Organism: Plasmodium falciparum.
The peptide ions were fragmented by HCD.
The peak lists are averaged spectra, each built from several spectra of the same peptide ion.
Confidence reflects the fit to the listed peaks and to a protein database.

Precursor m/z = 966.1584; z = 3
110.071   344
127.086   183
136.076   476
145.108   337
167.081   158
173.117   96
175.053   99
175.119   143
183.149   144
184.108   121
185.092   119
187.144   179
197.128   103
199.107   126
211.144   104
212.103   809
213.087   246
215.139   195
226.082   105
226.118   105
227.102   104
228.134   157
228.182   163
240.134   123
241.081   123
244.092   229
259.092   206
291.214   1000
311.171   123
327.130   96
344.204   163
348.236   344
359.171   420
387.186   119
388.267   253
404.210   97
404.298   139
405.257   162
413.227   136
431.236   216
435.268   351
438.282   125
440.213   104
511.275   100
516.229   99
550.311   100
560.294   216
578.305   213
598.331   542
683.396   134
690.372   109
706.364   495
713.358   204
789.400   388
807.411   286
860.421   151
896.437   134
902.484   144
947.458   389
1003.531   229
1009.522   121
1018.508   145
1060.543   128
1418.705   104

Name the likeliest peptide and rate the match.
1. (+144.10)-AQSFQTITLNETPNFISFDYSGK(+144.10) (0.99)

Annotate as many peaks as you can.
immonium Y = 136.08, cleaved tag = 145.11, int(PN-CO) = 184.11, int(TI-CO) = 187.14, int(TI-H2O) = 197.13, int(TP) = 199.11, int(PN) = 212.10, int(TI) = 215.14, int(NE-H2O) = 226.08, int(LN) = 228.13, int(NE) = 244.09, y(1) = 291.21, b(2) = 344.20, y(2) = 348.24, int(PNF) = 359.17, b(3)-H2O = 413.23, b(3) = 431.24, y(3) = 435.27, a(4) = 550.31, b(4)-H2O = 560.29, b(4) = 578.31, y(4) = 598.33, b(5) = 706.36, y(5) = 713.36, b(6)-H2O = 789.40, b(6) = 807.41, y(6) = 860.42, b(7)-H2O = 902.48, y(7) = 947.46, b(8)-H2O = 1003.53, y(8) = 1060.54, y(11) = 1418.71

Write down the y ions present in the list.
y1, y2, y3, y4, y5, y6, y7, y8 and y11.

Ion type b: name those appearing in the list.
b2, b3, b4, b5 and b6.

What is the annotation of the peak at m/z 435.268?
The peak at m/z 435.268 belongs to y(3), i.e. the last 3 residues (SGK), charge 1+.